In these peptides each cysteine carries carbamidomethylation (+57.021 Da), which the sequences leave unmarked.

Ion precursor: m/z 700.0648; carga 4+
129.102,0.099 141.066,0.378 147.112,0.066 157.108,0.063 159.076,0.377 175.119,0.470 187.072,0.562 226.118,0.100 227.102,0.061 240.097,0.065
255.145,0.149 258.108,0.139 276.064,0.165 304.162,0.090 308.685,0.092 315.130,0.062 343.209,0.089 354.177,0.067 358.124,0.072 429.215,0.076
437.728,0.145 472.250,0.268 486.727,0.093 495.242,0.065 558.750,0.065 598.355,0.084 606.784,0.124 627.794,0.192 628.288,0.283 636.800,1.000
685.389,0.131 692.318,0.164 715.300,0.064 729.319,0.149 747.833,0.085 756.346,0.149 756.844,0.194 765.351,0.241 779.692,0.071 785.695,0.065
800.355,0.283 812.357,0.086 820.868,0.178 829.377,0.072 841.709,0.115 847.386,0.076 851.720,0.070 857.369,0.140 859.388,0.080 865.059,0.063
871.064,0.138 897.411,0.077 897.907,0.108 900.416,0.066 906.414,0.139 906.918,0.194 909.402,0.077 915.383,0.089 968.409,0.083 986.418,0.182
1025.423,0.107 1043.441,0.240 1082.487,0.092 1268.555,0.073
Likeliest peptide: ADAGEDRVGDGPQQEPGEDEERRER [almost certain]
PTMs: none | Theoretical neutral mass: 2796.2295 Da | Matched intensity: 68% | Bond coverage: 15 of 24 | Protein match: Chloride intracellular channel protein 6 (CLIC6, Q96NY7) | Location: 352-376 | Taxon: Homo sapiens
Assigned peaks: 157.108: y1-H2O+, 159.076: a2+, 175.119: y1+, 187.072: b2+, 226.118: int(PQ), 227.102: int(EP), 240.097: b3-H2O+, 258.108: b3+, 304.162: y2+, 308.685: y4++, 315.130: b4+, 354.177: int(PQQ), 429.215: y6-NH3++, 437.728: y6++, 486.727: y7-NH3++, 495.242: y7++, 598.355: y4-H2O+, 627.794: y10-H2O++, 628.288: y10-NH3++, 636.800: y10++, 692.318: y11-H2O++, 715.300: b7+, 756.346: y12-H2O++, 756.844: y12-NH3++, 765.351: y12++, 820.868: y13-NH3++, 829.377: y13++, 847.386: y22+++, 871.064: y23+++, 897.411: y15-H2O++, 897.907: y15-NH3++, 906.414: y15++, 906.918: y15++ iso1, 909.402: y24+++, 968.409: b10-H2O+, 986.418: b10+, 1025.423: b11-H2O+, 1043.441: b11+, 1268.555: b13+

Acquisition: The sample was prepared from Homo sapiens. Conditions of this sample: clinical group: histologically normal; time: fetal; material: heart; extract: basic reversed-phase peptide fractionation; method: basic reversed-phase fractionation, LTQ Orbitrap Elite; fraction: 18. The digestion used trypsin. These are HCD spectra.